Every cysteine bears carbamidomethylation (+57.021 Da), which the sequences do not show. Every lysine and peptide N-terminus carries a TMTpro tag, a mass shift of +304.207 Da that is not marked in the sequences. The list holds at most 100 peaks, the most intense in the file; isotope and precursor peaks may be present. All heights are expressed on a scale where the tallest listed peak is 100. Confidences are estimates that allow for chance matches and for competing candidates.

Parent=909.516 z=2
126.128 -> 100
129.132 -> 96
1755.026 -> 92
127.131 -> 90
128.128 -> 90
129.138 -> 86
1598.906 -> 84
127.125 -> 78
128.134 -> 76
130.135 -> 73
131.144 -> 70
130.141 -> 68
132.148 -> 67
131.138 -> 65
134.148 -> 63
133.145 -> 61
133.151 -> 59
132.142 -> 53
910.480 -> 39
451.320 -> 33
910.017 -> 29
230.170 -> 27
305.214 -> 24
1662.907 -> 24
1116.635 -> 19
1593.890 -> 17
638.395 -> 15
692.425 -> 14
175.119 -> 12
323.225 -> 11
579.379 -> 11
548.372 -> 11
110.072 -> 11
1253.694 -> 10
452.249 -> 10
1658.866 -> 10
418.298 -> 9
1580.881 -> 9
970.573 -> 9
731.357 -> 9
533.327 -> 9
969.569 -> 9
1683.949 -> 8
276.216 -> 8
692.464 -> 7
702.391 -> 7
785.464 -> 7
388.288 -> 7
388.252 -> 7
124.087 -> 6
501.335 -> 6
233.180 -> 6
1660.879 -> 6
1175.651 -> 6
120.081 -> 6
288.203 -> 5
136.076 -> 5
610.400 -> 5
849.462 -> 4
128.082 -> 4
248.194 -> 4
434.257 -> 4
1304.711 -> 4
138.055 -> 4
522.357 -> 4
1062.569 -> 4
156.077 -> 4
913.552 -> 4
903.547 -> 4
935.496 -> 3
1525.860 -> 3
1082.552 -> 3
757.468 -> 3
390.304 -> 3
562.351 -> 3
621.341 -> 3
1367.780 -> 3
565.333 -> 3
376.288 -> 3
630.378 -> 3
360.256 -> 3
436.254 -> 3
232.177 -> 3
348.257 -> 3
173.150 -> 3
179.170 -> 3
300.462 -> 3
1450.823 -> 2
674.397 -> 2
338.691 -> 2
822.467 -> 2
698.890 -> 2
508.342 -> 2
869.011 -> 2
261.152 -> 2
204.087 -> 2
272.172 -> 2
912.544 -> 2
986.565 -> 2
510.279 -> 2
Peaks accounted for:
451.320	y1
579.379	y2
692.464	y3
912.544	y5
969.569	y6
1116.635	y7
1253.694	y8
452.249	b1
565.333	b2
702.391	b3
849.462	b4
562.351	y2-NH3
501.335	b2-CH4SO
638.395	b3-CH4SO
785.464	b4-CH4SO
1062.569	b7-CH4SO
1175.651	b8-CH4SO
674.397	a3
110.072	imm. H
120.081	imm. F
136.076	imm. Y
305.214	whole tag
126.128	reporter
127.125	reporter
127.131	reporter
128.128	reporter
128.134	reporter
129.132	reporter
129.138	reporter
130.135	reporter
130.141	reporter
131.138	reporter
131.144	reporter
132.142	reporter
132.148	reporter
133.145	reporter
133.151	reporter
134.148	reporter
970.573	y6 isotope
Possible peptides: {"M(ox)LHFGGYLQK": "99%"}
PTMs: oxidation on M1
Theoretical neutral mass: 1817.0155 Da
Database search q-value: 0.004
Protein match: Troponin T, cardiac muscle isoform X1 (TNNT2, A0A9F2N9I6)
Location: 167-176
Precursor neutral mass: 1817.017 Da

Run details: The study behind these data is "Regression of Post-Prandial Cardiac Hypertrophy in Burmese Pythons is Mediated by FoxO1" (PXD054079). Taxonomy: Python bivittatus. Recorded for this sample: material: heart ventricle tissue; mixed: pooled feeding timepoints (TMT multiplex). Protein digestion was performed with trypsin. Instrument used: Q Exactive HF-X. Fragments with a clear isotope pattern were recalculated as singly charged ions.